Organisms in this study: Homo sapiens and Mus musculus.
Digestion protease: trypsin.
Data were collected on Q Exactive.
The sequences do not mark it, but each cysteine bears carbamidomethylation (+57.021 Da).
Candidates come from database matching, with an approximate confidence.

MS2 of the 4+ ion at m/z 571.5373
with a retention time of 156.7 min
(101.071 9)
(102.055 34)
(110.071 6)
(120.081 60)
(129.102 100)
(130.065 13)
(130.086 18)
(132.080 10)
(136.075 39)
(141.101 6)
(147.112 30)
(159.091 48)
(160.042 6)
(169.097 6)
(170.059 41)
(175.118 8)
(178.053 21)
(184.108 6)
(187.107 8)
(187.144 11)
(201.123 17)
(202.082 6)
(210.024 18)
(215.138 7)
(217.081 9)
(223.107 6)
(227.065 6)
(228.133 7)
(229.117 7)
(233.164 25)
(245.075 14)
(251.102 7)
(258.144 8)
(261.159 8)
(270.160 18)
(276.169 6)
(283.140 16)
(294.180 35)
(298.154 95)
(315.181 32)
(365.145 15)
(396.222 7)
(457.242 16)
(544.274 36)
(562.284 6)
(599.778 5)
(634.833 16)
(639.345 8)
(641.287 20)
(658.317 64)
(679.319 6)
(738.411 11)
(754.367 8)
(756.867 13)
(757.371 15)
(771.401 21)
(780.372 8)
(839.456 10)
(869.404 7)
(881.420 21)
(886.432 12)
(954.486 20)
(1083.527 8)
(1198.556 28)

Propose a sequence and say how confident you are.
1. WKPANLKDVTDEDLNSYFK	99%

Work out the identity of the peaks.
102.055 imm(E), 120.081 imm(F), 129.102 y1-H2O, 130.086 y1-NH3, 136.075 imm(Y), 141.101 int PA-CO, 147.112 y1, 159.091 imm(W), 169.097 int PA, 201.123 int VT, 202.082 int NS, 217.081 int TD, 223.107 int SY-CO, 227.065 int DE-H2O, 228.133 int NL, 229.117 int DL, 245.075 int DE, 251.102 int SY, 276.169 y2-H2O, 283.140 int PAN, 294.180 y2, 298.154 b2-NH3, 315.181 b2, 365.145 int NSY, 396.222 int PANL, 457.242 y3, 544.274 y4, 634.833 b11++, 639.345 int PANLKD, 641.287 y5-NH3, 658.317 y5, 754.367 y6-NH3, 756.867 b13++, 757.371 b13++ isotope, 771.401 y6, 869.404 y7-NH3, 886.432 y7